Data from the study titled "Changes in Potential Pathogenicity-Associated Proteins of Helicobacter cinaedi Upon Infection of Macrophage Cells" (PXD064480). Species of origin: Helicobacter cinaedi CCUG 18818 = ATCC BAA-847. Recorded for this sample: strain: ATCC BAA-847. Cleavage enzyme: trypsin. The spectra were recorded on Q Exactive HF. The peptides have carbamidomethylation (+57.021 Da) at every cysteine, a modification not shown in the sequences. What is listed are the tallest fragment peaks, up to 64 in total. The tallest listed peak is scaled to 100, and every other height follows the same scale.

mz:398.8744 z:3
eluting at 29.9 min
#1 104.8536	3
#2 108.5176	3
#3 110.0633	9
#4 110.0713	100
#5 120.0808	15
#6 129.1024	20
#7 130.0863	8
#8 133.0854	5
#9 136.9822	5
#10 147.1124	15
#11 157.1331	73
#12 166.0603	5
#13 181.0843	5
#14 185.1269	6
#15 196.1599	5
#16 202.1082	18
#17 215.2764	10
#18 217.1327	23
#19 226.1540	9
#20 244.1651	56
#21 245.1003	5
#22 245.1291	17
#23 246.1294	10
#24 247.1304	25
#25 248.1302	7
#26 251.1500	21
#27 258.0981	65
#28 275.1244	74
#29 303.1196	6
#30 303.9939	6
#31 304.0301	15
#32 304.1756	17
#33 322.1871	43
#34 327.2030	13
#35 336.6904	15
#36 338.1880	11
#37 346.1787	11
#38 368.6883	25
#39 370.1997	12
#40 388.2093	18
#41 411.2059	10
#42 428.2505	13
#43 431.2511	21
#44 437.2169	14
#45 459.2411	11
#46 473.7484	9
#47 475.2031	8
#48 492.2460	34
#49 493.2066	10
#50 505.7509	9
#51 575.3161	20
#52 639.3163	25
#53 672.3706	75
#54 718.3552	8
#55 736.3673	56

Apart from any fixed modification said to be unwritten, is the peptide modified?
Yes. To report: oxidation on M8.

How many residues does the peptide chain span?
A total of 10 residues.

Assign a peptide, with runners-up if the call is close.
ALHHPFTM[+15.9949]PK (99%)

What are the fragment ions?
110.07,imm. H
120.08,imm. F
129.10,y1-18
130.09,y1-17
147.11,y1
157.13,a2
185.13,b2
217.13,internal-PF-28
226.15,y2-18
244.17,y2
245.13,internal-PF
247.13,internal-HH-28
251.15,internal-LH
275.12,internal-HH
304.18,b3-18
322.19,b3
327.20,y3-64
336.69,y6-64^2
368.69,y6^2
388.21,internal-LHH
428.25,y4-64
431.25,a4
437.22,y7^2
459.24,b4
473.75,y8-64^2
492.25,y4
493.21,internal-PFTM[+15.9949]
505.75,y8^2
575.32,y5-64
639.32,y5
672.37,y6-64
718.36,y6-18
736.37,y6

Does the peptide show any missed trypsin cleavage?
None present.

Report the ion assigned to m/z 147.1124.
m/z 147.1124 is assigned as y1, that is, the last residue (K), charge 1+.

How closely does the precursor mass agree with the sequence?
The expected m/z is 398.8745, making the error -0.1 ppm.